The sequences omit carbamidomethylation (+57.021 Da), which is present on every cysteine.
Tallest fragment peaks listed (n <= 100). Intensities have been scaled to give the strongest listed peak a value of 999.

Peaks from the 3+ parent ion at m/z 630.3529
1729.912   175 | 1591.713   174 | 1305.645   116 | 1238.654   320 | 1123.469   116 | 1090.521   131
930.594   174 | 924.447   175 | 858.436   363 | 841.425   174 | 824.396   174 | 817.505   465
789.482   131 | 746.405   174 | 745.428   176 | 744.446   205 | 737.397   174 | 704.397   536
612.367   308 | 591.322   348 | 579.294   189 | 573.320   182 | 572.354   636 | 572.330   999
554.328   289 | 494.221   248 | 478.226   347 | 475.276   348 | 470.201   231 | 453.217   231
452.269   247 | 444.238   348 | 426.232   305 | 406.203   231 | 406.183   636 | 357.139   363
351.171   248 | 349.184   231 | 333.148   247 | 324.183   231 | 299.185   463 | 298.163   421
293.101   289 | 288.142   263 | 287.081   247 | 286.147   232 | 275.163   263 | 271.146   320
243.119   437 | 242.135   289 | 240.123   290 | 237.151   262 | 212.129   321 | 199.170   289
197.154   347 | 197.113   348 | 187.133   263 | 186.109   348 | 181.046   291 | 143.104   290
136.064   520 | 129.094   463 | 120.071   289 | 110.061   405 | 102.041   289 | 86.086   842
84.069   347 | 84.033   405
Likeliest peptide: GKYELLLLTNGDPSLQK (prob. 0.90)
Formula: C85H141N21O27 | Calculated monoisotopic mass: 1888.0306 Da | Mass error: +3.3 ppm | Species: Bacillus subtilis | Neutral mass: 1888.037 Da | Order taken from the database: G1-Y3, L7-T9, N10-D12, P13-K17
Interpreted peaks: {"y5": 572.330, "b6": 704.397, "y8": 858.436, "b5": 591.322, "b4": 478.226, "y5-18": 554.328, "b3": 349.184}

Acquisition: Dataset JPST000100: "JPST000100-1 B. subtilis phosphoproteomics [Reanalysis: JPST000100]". Sample organism: Bacillus subtilis. Conditions of this sample: extract: phosphopeptide enrichment. Peptides were generated by digestion with trypsin. The experiment used TripleTOF 5600 as its mass spectrometer.